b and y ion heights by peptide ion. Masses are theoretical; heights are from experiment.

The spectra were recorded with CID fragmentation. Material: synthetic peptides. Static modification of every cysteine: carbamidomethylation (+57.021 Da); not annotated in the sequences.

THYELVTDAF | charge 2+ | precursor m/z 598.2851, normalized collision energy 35
237.123 90 y2
352.150 50 y3
372.190 20 b6^2
422.714 30 b7^2
453.198 360 y4
480.227 290 b8^2
515.746 999 b9^2
531.220 30 b4
552.266 70 y5
644.304 80 b5
665.350 20 y6
743.372 639 b6
844.420 100 b7
959.447 170 b8
1030.484 420 b9

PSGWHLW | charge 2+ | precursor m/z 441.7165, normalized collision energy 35
185.092 190 b2
205.097 509 y1
242.114 30 b3
283.130 340 b5^2
318.181 599 y2
339.672 669 b6^2
393.190 30 y6^2
428.193 50 b4
455.240 70 y3
565.252 959 b5
641.319 40 y4
678.336 999 b6
698.341 619 y5
785.373 599 y6

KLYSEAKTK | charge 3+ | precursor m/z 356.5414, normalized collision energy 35
147.113 74 y1
224.150 999 y4^2
248.160 74 y2
332.187 37 y6^2
376.255 74 y3
405.250 185 b3
413.719 407 y7^2
447.293 185 y4
461.256 296 b8^2
470.261 740 y8^2
492.282 37 b4
621.324 185 b5
663.367 111 y6

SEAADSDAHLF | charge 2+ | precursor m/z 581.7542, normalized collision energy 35
166.086 20 y1
217.082 500 b2
279.170 50 y2
288.119 360 b3
301.650 20 y5^2
345.166 10 y6^2
359.156 210 b4
416.229 160 y3
438.198 20 y8^2
442.673 40 b9^2
474.183 430 b5
487.266 150 y4
499.215 699 b10^2
538.238 50 y10^2
561.215 90 b6
602.293 150 y5
676.242 90 b7
689.325 430 y6
747.279 60 b8
804.352 739 y7
875.389 509 y8
884.338 90 b9
946.427 999 y9
997.422 130 b10